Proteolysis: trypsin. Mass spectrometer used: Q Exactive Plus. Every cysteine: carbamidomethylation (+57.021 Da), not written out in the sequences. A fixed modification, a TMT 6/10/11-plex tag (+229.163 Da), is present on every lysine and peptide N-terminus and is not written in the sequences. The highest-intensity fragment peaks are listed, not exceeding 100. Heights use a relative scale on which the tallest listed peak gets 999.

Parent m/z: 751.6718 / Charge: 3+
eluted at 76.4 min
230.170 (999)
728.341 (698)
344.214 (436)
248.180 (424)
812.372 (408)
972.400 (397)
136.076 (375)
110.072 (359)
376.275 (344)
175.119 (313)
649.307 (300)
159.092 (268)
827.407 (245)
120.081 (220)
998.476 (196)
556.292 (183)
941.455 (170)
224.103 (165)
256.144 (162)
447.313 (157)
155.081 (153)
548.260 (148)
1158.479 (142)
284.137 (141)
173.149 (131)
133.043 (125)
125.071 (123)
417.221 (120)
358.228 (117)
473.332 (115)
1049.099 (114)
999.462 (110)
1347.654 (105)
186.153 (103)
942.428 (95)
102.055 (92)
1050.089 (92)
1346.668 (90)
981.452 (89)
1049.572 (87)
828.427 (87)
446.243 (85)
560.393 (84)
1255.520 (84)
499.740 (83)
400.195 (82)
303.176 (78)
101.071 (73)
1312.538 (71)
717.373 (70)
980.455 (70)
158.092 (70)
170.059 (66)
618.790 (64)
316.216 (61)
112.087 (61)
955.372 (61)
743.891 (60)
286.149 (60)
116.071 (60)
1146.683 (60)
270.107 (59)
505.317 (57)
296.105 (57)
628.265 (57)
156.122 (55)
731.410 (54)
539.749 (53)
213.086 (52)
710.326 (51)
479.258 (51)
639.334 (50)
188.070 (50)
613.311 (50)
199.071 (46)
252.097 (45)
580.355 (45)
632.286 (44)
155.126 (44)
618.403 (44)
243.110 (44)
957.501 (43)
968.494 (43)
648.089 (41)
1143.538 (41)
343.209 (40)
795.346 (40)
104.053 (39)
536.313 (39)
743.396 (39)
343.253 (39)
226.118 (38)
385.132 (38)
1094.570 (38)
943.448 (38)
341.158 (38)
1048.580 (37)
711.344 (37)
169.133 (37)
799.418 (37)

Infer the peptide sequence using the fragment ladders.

Converting the precursor at m/z 751.6718 (3+) to neutral mass gives 2251.994 Da.

From a start of water plus a proton (19.018), the y ions read from the C-terminal end:
y1 175.119: +156.101 = R
y2 303.176: +128.057 = Q
y3 417.221: +114.045 = N
y4 548.260: +131.039 = M
y5 649.307: +101.047 = T
y6 812.372: +163.065 = Y
y7 972.400: +160.028 = C(+57.02)
y8 1158.479: +186.079 = W
y9 1255.520: +97.041 = P
y10 1312.538: +57.018 = G
The last y ion falls 940.46 short of MH+, which corresponds to a gap that this step does not resolve

Take a proton (1.007) as the start and read the b series from the N-terminus:
b1 344.214: +343.207 = N with the terminal +229.16
b3 556.292: +212.078 = a gap that could be D + P
b4 613.311: +57.019 = G
b5 728.341: +115.030 = D
b6 827.407: +99.066 = V
b7 941.455: +114.048 = N
b8 998.476: +57.021 = G

Reading, N- to C-terminus: N[gap 212.078]GDVNGPWCYTMNQR (unresolved stretches are given as masses).

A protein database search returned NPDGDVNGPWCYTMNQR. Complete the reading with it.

PD weighs 212.080, for the gap of 212.078.
The whole peptide comes to 2251.994 Da, against 2251.994 measured.

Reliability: 99%
Fragment matches: y1 at 175.119 | y2 at 303.176 | y3 at 417.221 | y4 at 548.260 | y5 at 649.307 | y6 at 812.372 | y7 at 972.400 | y8 at 1158.479 | y9 at 1255.520 | y9++ at 628.265 | y10 at 1312.538 | b1 at 344.214 | b3 at 556.292 | b4 at 613.311 | b5 at 728.341 | b6 at 827.407 | b7 at 941.455 | b8 at 998.476 | y1-NH3 at 158.092 | y2-NH3 at 286.149 | y3-NH3 at 400.195 | y5-NH3 at 632.286 | y6-NH3 at 795.346 | y7-NH3 at 955.372 | b5-H2O at 710.326 | b8-H2O at 980.455 | b8-NH3 at 981.452 | a1 at 316.216 | a6 at 799.418 | internal-GP at 155.081 | internal-PD at 213.086 | internal-NQ at 243.110 | internal-PW-CO at 256.144 | internal-PDG at 270.107 | internal-PW at 284.137 | internal-GPW at 341.158 | internal-PDGD at 385.132 | imm. Q at 101.071 | imm. M at 104.053 | imm. R-NH3 at 112.087 | imm. C(cam) at 133.043 | imm. Y at 136.076 | imm. W at 159.092 | cleaved tag at 230.170